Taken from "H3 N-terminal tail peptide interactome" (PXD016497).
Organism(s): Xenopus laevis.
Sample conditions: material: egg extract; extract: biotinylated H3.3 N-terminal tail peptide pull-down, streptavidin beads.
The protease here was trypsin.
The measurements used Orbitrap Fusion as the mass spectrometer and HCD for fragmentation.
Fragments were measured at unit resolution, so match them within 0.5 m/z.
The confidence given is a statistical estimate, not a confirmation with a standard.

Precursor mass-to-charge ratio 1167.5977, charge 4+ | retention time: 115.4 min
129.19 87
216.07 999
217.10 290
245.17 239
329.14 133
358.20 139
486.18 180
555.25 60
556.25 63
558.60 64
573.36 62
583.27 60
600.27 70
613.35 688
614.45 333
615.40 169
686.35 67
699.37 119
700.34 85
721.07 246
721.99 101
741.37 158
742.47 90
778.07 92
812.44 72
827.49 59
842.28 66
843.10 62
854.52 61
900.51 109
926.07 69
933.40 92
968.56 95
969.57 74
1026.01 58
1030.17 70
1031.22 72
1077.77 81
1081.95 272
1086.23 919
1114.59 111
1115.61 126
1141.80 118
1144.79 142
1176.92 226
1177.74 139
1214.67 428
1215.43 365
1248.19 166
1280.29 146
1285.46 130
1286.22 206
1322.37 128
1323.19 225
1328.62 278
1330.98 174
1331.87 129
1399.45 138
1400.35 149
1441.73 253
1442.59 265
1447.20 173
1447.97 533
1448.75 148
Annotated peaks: y5+ (613.35), y6+ +K (741.37), y7+ +L (854.52), y8+ +N (968.56), y9+ +F (1115.61), y9++ (558.60), y12++ +PDL (721.07), y13++ +N (778.07), y14++ +E (842.28), y17++ +FID (1030.17), y19++ +TQ (1144.79), y23++ (1330.98), y24++ +H (1399.45), y24+++ (933.40), y30+++ (1176.92), y31+++ +L (1214.67), y33+++ +NV (1285.46), b2+ +TN (216.07), b3+ +I (329.14), b5+ +PF (573.36), b6+ +L (686.35), b5-H2O+ (555.25), b5-NH3+ (556.25), y5+ M+1 (614.45), y6+ M+1 (742.47), y8+ M+1 (969.57)
Peptide matches: {"TNIPFLQNVLNNNQFLHGTVDTQFIDENPDLFNLKPVQNR": "99%"}
Modifications: none; Elemental formula: C209H320N58O64; Calculated mass: 4666.3568 Da; Mass error: +1.0 ppm; Explained intensity: 42%; Bond coverage: 19 of 39